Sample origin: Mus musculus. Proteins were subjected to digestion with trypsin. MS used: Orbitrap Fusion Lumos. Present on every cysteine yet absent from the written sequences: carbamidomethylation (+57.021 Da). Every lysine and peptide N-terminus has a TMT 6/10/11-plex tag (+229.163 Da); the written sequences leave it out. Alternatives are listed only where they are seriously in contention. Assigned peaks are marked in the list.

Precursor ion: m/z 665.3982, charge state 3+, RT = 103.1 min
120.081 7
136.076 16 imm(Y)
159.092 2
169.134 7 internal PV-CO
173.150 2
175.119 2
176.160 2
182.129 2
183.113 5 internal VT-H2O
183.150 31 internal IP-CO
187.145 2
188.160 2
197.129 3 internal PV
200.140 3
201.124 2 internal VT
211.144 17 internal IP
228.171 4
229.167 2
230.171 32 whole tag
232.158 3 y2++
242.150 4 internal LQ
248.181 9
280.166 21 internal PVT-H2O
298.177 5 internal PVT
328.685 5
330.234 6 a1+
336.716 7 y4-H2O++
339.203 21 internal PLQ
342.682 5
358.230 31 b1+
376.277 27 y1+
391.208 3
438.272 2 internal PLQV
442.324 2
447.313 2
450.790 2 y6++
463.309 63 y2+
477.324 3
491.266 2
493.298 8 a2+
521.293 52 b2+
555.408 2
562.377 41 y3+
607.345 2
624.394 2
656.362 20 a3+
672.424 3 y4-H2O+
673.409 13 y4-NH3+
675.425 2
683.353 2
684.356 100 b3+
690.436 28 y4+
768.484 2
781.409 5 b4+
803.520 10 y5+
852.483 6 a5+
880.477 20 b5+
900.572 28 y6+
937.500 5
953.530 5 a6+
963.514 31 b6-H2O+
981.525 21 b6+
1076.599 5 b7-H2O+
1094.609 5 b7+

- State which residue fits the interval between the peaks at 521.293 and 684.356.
  For a gap of 163.063, the match is tyrosine (Y), with residue mass 163.063.

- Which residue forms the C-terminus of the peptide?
  Lysine [K].

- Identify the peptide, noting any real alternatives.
  QYYPVTIPLQVSK (99%)

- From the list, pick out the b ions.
  b1, b2, b3, b4, b5, b6 and b7.

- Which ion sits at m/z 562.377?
  At m/z 562.377: y3+, corresponding to the last 3 residues (VSK), charge 1+.